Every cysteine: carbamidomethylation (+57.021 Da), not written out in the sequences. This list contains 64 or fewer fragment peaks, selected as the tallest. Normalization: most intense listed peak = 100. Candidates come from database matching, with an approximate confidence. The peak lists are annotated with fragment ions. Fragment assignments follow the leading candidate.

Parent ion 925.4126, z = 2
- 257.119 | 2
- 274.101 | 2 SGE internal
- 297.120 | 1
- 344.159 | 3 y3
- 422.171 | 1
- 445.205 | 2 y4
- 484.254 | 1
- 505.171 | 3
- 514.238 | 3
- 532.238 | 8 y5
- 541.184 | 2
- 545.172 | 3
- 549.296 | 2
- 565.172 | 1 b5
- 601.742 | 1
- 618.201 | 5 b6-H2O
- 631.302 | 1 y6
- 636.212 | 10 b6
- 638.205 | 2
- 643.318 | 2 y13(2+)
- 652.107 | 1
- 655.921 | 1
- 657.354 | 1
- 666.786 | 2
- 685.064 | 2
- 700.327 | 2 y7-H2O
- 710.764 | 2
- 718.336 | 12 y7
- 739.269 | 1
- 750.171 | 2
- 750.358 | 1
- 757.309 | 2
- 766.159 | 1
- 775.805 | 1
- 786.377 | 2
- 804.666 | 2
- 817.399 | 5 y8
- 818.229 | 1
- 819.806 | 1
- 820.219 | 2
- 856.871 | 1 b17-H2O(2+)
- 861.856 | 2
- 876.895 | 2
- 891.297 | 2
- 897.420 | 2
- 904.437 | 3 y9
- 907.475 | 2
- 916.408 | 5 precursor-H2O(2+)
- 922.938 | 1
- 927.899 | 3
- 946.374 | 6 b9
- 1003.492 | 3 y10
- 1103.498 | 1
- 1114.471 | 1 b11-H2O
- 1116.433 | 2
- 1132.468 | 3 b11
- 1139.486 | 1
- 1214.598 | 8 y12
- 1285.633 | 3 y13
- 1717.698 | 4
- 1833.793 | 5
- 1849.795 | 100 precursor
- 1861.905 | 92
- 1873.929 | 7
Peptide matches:
#1 MSGECAPNVSVSVSTSHT, probability 0.99
Calculated mass: 1848.7982 Da | Mass error: +6.7 ppm | Bond coverage: 10 of 17 | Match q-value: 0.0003 | From protein: Keratin, type II cytoskeletal 1 (KRT1, P04264) | Protein positions: 493-510 | Species: Homo sapiens | Observed mass: 1848.811 Da | Specificity: one end was not made by the enzyme | Order not shown by the fragments: M1-C5, P7-N8, S16-T18

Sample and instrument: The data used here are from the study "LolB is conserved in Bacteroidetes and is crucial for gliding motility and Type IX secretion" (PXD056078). Sample from Flavobacterium johnsoniae. Protease used: trypsin. Mass spectrometer used: timsTOF Pro.